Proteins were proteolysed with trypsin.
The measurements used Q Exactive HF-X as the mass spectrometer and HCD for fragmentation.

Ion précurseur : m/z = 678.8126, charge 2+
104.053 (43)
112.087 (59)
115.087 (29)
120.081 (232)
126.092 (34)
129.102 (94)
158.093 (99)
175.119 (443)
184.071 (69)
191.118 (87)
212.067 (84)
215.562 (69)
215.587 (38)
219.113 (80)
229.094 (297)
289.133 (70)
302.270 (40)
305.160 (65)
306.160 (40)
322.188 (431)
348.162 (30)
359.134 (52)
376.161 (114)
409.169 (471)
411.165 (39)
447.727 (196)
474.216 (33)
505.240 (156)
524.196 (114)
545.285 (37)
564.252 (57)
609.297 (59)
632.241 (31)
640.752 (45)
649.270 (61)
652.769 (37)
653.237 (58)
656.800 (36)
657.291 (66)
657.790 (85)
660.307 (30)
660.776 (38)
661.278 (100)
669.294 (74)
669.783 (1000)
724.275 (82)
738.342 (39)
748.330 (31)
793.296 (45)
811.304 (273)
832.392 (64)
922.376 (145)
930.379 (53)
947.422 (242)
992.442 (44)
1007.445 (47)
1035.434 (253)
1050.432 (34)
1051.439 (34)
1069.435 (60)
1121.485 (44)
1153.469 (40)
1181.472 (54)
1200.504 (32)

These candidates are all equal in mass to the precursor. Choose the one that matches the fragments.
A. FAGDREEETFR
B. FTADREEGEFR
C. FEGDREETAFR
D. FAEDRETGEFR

D

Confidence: 99%
Labelled peaks: 112.087 -> imm R-NH3 | 120.081 -> imm F | 158.093 -> y1-NH3 | 175.119 -> y1 | 191.118 -> a2 | 219.113 -> b2 | 305.160 -> y2-NH3 | 322.188 -> y2 | 447.727 -> y7²⁺ | 505.240 -> y8²⁺ | 609.297 -> y5 | 738.342 -> y6 | 748.330 -> b6 | 992.442 -> y8-NH3 | 1007.445 -> a9 | 1035.434 -> b9 | 1121.485 -> y9-NH3